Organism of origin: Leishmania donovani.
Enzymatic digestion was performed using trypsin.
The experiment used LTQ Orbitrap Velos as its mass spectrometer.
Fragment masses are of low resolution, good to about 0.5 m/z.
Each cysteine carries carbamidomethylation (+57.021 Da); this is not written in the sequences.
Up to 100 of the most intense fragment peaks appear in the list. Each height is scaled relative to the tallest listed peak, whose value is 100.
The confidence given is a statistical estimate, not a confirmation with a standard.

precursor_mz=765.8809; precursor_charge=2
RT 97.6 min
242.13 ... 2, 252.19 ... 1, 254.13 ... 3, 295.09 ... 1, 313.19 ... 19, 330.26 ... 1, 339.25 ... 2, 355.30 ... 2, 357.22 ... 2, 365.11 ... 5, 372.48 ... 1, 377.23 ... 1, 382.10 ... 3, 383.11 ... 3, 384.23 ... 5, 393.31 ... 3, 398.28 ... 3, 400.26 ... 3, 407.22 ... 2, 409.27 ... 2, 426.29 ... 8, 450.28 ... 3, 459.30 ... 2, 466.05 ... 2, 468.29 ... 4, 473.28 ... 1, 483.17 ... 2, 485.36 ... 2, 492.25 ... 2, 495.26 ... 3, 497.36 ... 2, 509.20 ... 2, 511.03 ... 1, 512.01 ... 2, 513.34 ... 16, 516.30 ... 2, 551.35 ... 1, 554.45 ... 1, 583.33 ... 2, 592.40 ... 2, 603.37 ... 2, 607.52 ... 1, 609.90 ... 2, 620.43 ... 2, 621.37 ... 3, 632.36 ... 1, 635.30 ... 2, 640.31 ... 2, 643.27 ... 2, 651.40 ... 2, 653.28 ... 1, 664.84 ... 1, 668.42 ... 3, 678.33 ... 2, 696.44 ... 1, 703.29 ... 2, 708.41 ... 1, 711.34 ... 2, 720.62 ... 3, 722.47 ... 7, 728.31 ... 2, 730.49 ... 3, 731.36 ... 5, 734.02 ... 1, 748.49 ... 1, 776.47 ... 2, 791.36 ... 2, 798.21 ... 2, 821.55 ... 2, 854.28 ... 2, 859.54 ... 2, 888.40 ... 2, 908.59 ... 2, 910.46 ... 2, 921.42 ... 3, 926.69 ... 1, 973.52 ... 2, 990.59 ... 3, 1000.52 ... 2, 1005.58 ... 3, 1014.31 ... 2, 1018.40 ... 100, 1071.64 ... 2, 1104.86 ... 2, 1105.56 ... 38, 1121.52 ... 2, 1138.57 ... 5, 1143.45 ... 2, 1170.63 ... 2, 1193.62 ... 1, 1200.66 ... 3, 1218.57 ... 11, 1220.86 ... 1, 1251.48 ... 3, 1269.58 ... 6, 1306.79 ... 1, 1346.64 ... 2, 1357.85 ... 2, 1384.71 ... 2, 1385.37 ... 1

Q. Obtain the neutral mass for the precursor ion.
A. 1529.747 Da [(m/z − 1.00728) × 2].

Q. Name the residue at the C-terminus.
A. Lysine, i.e. K.

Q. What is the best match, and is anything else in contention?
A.
  ALQLSPGNEEVMDK (confidence 99%)

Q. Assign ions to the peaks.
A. 313.19 is b3; 393.31 is y3; 398.28 is a4; 426.29 is b4; 495.26 is b5-H2O; 513.34 is b5; 603.37 is y5-H2O; 609.90 is y11²⁺; 621.37 is y5; 730.49 is y13²⁺; 921.42 is y8; 1018.40 is y9; 1105.56 is y10; 1121.52 is b11-NH3; 1138.57 is b11; 1200.66 is y11-H2O; 1218.57 is y11; 1269.58 is b12; 1346.64 is y12

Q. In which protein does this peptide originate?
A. Stress-inducible protein STI1 homolog (CGC20_29875, A0A504XIH4), residues 98 to 111; number of other genes with the same peptide: 2.

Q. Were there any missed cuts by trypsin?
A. No, none.

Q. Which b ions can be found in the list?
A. b3, b4, b5, b11 and b12.